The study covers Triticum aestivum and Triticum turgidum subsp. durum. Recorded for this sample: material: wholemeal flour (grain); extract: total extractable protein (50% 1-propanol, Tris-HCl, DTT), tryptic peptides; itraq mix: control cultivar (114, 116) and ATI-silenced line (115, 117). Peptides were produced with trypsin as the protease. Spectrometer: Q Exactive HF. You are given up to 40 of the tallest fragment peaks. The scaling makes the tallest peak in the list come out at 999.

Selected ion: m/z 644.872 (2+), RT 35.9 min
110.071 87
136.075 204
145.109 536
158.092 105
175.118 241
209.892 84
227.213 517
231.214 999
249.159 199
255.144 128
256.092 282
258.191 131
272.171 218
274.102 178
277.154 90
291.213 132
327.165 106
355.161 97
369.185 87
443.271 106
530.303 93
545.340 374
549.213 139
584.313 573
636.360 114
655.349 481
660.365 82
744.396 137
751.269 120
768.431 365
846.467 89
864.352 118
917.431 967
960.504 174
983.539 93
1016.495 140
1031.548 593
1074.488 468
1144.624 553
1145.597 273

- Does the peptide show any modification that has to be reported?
  Yes, the following: an iTRAQ 4-plex tag on the N-terminus.

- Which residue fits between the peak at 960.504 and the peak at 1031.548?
  Spacing 71.044 -> alanine (A), residue mass 71.037.

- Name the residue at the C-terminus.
  The residue is arginine (R).

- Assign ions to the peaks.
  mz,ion
175.118,y1
545.340,y5
660.365,y6
846.467,y8
960.504,y9
1031.548,y10
258.191,b1
443.271,b3
530.303,b4
744.396,b6
158.092,y1-NH3
983.539,b9-H2O
636.360,precursor-NH3^2
145.109,intact tag

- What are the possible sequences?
  #1 [iTRAQ4plex]-LANSVDVASLR | very high, 99%

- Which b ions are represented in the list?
  b1, b3, b4 and b6.

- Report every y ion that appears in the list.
  y1, y5, y6, y8, y9 and y10.

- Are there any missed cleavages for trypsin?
  There are none.

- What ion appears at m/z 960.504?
  m/z: 960.504 | Ion: y9 | Description: the last 9 residues (NSVDVASLR), charge 1+